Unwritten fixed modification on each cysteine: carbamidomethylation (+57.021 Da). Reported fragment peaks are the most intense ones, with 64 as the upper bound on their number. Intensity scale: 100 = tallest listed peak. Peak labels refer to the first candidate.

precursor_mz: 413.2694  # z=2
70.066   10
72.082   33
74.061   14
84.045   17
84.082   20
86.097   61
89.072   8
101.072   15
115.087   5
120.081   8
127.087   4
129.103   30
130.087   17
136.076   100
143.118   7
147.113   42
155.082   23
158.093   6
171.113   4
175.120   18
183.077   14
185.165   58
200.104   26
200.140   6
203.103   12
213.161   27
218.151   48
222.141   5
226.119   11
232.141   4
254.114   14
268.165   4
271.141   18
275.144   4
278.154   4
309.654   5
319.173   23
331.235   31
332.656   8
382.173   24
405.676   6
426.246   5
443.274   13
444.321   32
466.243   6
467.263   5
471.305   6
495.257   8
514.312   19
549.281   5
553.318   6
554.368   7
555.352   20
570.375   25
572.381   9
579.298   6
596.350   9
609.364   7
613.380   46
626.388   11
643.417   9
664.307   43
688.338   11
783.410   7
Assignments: 70.066 (imm. P); 72.082 (imm. V); 86.097 (imm. L/I); 158.093 (y1-17); 175.120 (y1); 185.165 (a2); 213.161 (b2); 268.165 (int. VAP); 426.246 (y3-17); 443.274 (y3); 514.312 (y4); 596.350 (y5-17); 613.380 (y5)
Peptide candidates:
1) VIVAPK[+43.0058]R | 0.90
Mods: carbamylation on K6; Elemental formula: C37H68N12O9; Error: +1.2 ppm; Cleavages seen: 4 of 6; Stretches of unproven order: V1-I2, P5-K6

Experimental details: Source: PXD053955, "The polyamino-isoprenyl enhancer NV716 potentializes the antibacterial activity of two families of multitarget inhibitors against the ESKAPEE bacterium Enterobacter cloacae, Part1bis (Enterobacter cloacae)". Origin (species): Enterobacter cloacae. Conditions of this sample: strain: ATCC 23355; material: cell lysate; extract: streptavidin enrichment of click-labelled proteins. Proteolysis: trypsin. Spectra were acquired on Q Exactive Plus. Note that fragments of known charge are reported as if singly charged.